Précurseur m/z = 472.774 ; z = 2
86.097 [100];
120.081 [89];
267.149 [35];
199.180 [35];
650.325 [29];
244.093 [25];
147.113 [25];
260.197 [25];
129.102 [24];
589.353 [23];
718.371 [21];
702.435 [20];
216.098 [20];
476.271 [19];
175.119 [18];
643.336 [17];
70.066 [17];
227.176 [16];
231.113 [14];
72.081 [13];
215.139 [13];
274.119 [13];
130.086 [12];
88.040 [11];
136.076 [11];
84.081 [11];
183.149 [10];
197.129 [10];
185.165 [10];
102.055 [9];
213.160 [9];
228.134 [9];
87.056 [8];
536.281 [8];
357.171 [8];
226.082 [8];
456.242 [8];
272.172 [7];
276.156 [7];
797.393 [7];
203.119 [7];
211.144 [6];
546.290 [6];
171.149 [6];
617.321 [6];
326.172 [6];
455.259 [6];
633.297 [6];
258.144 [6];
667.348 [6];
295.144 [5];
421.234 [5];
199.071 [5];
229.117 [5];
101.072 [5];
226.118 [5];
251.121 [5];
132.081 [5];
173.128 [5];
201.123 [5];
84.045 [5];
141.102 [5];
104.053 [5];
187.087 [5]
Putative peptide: LLTALEER, probability 95%
Mods: none
Formula: C41H73N11O14
Monoisotopic mass: 943.5338 Da
Matched intensity: 24%
Neutral mass: 943.533 Da
Order taken from the database: L5-E7
Labelled peaks: 175.12 y1, 546.29 y4, 617.32 y5, 718.37 y6, 227.18 b2, 199.18 a2, 84.05 E-H2O immonium, 86.10 L/I immonium, 102.06 E immonium

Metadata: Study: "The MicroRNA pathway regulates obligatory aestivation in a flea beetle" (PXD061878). Biological source: Psylliodes chrysocephalus. Sample details: material: whole body, adult females (pool of 4). Digested with trypsin. Instrument: Q Exactive, HCD.